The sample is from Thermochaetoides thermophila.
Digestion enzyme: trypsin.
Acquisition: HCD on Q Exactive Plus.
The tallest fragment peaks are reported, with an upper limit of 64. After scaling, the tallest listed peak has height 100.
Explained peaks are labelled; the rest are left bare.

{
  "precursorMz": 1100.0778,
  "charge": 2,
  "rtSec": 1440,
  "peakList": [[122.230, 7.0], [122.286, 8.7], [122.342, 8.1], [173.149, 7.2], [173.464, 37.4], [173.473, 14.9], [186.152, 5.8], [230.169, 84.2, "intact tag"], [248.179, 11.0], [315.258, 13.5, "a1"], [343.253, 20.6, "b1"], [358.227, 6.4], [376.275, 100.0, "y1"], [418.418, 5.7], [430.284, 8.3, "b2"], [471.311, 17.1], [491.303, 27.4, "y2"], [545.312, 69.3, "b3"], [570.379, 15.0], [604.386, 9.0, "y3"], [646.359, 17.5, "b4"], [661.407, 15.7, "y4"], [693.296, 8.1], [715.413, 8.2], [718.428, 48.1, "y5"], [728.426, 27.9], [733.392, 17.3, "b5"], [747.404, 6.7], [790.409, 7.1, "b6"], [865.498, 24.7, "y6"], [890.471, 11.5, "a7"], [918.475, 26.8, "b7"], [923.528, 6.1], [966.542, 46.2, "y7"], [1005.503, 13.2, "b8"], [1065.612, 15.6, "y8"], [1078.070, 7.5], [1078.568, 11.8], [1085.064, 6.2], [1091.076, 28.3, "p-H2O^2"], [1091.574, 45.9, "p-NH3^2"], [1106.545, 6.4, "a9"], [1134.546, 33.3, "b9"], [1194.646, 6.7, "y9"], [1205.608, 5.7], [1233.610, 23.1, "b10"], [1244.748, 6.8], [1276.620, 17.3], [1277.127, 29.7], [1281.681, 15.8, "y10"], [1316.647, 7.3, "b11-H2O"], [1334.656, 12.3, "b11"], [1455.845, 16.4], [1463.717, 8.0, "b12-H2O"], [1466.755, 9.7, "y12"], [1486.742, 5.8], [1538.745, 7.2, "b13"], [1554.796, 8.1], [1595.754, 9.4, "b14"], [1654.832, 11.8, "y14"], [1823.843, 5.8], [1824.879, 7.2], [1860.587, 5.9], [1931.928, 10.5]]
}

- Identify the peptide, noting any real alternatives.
  1) (tmt)-LSDTSGQSEVTFGGIDK(tmt): 0.99

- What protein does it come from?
  Aspartic-type endopeptidase-like protein (CTHT_0016370, G0S288, Chaetomium thermophilum), residues 227 to 243.

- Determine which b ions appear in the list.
  b1, b2, b3, b4, b5, b6, b7, b8, b9, b10, b11, b13 and b14.

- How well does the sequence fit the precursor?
  The computed m/z is 1100.0809; the error is therefore -2.8 ppm.